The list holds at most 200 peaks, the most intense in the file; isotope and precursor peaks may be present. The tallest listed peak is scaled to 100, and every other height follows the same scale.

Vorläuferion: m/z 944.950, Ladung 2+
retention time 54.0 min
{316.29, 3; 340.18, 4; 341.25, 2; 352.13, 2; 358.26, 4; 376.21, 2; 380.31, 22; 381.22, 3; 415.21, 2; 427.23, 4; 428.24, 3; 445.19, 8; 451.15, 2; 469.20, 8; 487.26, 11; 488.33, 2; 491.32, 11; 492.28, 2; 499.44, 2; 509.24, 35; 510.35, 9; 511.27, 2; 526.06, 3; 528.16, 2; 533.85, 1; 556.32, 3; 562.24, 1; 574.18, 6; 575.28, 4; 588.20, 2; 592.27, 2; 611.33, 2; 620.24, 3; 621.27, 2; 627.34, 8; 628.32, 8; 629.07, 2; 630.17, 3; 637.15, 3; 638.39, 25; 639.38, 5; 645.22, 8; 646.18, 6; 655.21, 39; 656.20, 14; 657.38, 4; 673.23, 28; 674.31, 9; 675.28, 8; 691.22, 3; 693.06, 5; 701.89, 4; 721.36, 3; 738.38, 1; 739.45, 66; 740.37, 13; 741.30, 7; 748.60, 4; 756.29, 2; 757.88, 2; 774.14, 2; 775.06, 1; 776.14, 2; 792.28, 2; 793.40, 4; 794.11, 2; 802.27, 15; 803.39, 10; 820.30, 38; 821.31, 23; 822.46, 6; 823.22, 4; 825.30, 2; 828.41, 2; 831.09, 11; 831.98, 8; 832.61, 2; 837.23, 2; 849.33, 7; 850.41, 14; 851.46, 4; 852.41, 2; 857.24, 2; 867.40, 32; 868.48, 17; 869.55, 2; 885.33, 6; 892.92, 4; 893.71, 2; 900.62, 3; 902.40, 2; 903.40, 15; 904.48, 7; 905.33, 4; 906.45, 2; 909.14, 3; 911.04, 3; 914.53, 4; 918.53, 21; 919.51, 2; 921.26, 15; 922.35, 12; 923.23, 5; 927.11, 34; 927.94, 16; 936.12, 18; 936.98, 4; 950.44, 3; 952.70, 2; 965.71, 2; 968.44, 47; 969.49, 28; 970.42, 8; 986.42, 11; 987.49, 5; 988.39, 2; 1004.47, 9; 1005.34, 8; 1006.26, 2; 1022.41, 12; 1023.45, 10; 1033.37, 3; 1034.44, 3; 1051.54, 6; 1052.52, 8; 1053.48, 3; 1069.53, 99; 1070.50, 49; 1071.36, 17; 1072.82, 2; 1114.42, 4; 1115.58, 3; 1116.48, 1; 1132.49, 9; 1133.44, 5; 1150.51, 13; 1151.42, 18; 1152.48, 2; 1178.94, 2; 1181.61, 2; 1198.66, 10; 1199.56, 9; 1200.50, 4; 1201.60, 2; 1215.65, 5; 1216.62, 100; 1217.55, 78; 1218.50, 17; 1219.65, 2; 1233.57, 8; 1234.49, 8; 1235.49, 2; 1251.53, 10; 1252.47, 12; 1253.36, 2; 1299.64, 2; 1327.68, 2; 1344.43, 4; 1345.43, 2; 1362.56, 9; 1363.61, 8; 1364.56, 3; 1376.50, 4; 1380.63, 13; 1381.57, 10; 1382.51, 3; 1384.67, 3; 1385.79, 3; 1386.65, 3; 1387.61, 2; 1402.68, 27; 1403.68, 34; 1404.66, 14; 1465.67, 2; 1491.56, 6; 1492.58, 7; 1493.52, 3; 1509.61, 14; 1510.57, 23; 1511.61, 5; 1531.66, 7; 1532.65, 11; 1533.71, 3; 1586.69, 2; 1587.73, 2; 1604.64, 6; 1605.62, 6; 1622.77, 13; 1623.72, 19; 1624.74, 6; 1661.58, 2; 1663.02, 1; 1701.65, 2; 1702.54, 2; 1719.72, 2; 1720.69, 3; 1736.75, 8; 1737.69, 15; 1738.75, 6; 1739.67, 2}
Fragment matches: 380.31 y3 +LNK(+6) | 509.24 y4 +E | 638.39 y5 +E | 739.45 y6 +T | 867.40 y7 +Q | 968.44 y8 +T | 1069.53 y9 +T | 1216.62 y10 +F | 1402.68 y11 +W | 1531.66 y12 +E | 831.09 y13^2+ +E | 358.26 b3 +EVE | 487.26 b4 +E | 673.23 b5 +W | 820.30 b6 +F | 921.26 b7 +T | 1022.41 b8 +T | 1150.51 b9 +Q | 1251.53 b10 +T | 1380.63 b11 +E | 1509.61 b12 +E | 1622.77 b13 +L | 1736.75 b14 +N | 491.32 y4-H2O | 721.36 y6-H2O | 849.33 y7-H2O | 850.41 y7-NH3 | 950.44 y8-H2O | 1051.54 y9-H2O | 1052.52 y9-NH3 | 1384.67 y11-H2O | 340.18 b3-H2O | 469.20 b4-H2O | 655.21 b5-H2O | 802.27 b6-H2O | 903.40 b7-H2O | 1004.47 b8-H2O | 1132.49 b9-H2O | 1233.57 b10-H2O | 1362.56 b11-H2O | 1491.56 b12-H2O | 1492.58 b12-NH3 | 1604.64 b13-H2O | 645.22 a5 | 792.28 a6 | 936.12 precursor-H2O^2+ | 381.22 y3 isotope | 488.33 b4 isotope | 510.35 y4 isotope | 639.38 y5 isotope | 656.20 b5-H2O isotope | 674.31 b5 isotope | 740.37 y6 isotope | 803.39 b6-H2O isotope | 821.31 b6 isotope | 851.46 y7-NH3 isotope | 868.48 y7 isotope | 904.48 b7-H2O isotope | 969.49 y8 isotope | 1023.45 b8 isotope | 1053.48 y9-NH3 isotope | 1070.50 y9 isotope | 1217.55 y10 isotope | 1381.57 b11 isotope | 1493.52 b12-NH3 isotope
Best match: EVEEWFTTQTEELNK(+6) [confident]
Formula: C77[13C]6H123N19O31 | Theoretical neutral mass: 1887.8834 Da | Explained intensity: 63% | Cleavages seen: 13 of 14 | Precursor neutral mass: 1887.885 Da

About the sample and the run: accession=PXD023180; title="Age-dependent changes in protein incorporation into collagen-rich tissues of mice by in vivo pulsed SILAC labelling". Taxon: Mus musculus. Recorded for this sample: treatment: pulsed SILAC heavy lysine diet. Cleaved with trypsin. Ion dissociation was performed by CID. The fragment scans are low resolution (about ±0.5 m/z).